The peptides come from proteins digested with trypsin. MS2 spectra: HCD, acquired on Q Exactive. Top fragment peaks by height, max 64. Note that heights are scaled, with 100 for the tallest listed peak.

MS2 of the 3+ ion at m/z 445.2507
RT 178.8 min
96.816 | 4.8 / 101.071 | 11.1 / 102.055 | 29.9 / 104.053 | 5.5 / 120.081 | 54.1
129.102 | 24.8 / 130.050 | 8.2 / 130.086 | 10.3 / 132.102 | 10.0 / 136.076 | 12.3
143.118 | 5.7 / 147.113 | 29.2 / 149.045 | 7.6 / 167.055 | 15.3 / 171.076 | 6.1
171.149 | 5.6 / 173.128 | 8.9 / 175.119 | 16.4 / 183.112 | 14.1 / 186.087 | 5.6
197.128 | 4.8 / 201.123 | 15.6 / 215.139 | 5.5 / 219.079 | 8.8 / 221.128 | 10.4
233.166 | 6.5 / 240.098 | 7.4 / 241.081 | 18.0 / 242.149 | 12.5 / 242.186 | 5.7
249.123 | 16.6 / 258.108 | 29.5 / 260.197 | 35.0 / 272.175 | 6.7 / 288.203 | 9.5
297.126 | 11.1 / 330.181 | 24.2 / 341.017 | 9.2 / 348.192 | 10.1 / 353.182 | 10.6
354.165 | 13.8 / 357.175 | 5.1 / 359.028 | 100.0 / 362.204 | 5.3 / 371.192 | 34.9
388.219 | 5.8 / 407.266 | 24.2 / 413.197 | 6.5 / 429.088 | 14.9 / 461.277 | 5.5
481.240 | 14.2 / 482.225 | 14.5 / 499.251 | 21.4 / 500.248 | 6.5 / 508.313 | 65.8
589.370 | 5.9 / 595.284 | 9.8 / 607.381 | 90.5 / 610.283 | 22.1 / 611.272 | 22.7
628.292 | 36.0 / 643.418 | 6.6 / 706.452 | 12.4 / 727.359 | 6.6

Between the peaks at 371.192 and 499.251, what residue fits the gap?
The spacing comes out at 128.059. That corresponds to glutamine (Q), residue mass 128.059.

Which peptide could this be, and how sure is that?
* QELQEVVTFLK, 0.99

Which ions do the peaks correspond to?
607.381 y5, 508.313 y4, 120.081 F immonium, 628.292 b5, 260.197 y2, 371.192 b3, 102.055 E immonium, 258.108 b2, 147.113 y1, 129.102 y1-H2O, 330.181 internal VTF-H2O, 407.266 y3, 611.272 b5-NH3, 610.283 b5-H2O, 499.251 b4, 241.081 b2-NH3, 249.123 internal TF, 201.123 internal VT, 482.225 b4-NH3, 481.240 b4-H2O, 183.112 internal VT-H2O, 354.165 b3-NH3, 242.149 internal LQ, 706.452 y6, 101.071 a1, 353.182 b3-H2O, 221.128 internal TF-CO, 130.086 y1-NH3, 348.192 internal VTF, 173.128 internal VT-CO, 240.098 b2-H2O, 727.359 b6, 589.370 y5-H2O, 242.186 y2-H2O, 461.277 internal VTFL, 362.204 internal TFL, 357.175 internal QEV